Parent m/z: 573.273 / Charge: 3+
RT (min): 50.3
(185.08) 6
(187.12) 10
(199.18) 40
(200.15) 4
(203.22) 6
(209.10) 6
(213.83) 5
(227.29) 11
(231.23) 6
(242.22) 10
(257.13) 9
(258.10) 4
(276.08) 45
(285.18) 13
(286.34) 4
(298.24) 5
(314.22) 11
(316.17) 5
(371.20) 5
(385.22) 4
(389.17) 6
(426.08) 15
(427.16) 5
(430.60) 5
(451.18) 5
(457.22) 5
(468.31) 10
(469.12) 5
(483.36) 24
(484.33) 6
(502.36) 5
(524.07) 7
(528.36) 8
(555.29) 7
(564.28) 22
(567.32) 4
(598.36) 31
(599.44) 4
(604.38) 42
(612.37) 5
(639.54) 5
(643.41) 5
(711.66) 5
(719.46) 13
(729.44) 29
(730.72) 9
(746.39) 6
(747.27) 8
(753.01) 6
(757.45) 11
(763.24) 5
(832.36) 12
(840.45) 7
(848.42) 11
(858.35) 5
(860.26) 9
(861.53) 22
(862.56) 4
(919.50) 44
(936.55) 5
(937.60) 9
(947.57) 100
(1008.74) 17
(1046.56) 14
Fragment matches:
y4	426.08
y5 +G	483.36
y5^2+	242.22
y6 +D	598.36
y7 +M	729.44
y8 +M	860.26
y9 +S	947.57
b2 +SV	187.12
b9	858.35
y15-H2O^2+	757.45
b9-H2O	840.45
y4 iso1	427.16
y5 iso1	484.33
y6 iso1	599.44
Proposed sequence: SVLQQTGGSMMDGPGPR
P(correct): 0.99
Modified residues: none
Chemical formula: C69H116N22O25S2
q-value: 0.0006
Protein match: Serine/arginine repetitive matrix protein 2 (Srrm2, Q8BTI8)
Residues: 2099-2115
Protein's organism: Mus musculus
Specificity: one end was not made by the enzyme
Residues whose order the peaks leave open: S1-V2, L3-G8, P14-R17

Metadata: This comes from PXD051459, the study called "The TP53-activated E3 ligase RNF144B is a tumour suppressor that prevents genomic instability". organism=Mus musculus. The proteins had been digested by trypsin. MS/MS on Orbitrap Eclipse, fragmentation by HCD. The fragment scans are low resolution (about ±0.5 m/z).